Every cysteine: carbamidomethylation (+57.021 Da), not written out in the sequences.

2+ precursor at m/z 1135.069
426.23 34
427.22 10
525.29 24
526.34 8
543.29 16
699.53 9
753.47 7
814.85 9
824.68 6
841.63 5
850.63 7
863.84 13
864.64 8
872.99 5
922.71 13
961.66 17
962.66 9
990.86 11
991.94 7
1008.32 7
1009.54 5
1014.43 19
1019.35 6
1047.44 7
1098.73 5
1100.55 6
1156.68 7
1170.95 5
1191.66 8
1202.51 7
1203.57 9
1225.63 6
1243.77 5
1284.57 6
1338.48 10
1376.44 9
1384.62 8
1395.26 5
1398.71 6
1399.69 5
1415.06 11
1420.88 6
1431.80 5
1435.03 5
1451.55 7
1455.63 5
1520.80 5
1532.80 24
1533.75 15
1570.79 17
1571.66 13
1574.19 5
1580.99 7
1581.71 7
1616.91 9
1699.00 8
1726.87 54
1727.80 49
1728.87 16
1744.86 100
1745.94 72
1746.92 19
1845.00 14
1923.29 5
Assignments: [(543.29, "y5"), (699.53, "y7"), (961.66, "y9"), (1098.73, "y10"), (1284.57, "y12"), (1431.80, "y13"), (1532.80, "y14"), (824.68, "y15++"), (1744.86, "y16"), (872.99, "y16++"), (922.71, "y17++"), (990.86, "y18++"), (426.23, "b3"), (525.29, "b4"), (1455.63, "b12"), (1570.79, "b13"), (1726.87, "b15"), (863.84, "b15++ or y16-H2O++"), (427.22, "b3 iso1"), (526.34, "b4 iso1"), (962.66, "y9 iso1"), (1533.75, "y14 iso1"), (1571.66, "b13 iso1"), (1727.80, "b15 iso1"), (1745.94, "y16 iso1")]
First choice: [+27.9949]-FLHVPDTFEGHFDGVPVISK
Probability: 90%
Formula: C107H153N25O30; Monoisotopic mass: 2268.1215 Da; Intensity explained: 64%; Bond coverage: 12 of 19; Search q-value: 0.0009; Protein match: Inter-alpha-trypsin inhibitor heavy chain H2 (ITIH2, P19823); Location: 223-242; Protein's organism: Homo sapiens; Residues the ladder does not order: F1-L2, E9-G10, G14-V15, P16-K20

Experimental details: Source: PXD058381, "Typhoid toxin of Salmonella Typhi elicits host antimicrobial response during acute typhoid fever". Material from Homo sapiens was analysed. Sample details: material: blood plasma, immunodepleted of 14 abundant proteins. Digest: trypsin. The instrument in this experiment was LTQ Orbitrap Elite; ions were fragmented by CID. Fragments were measured at unit resolution, so match them within 0.5 m/z.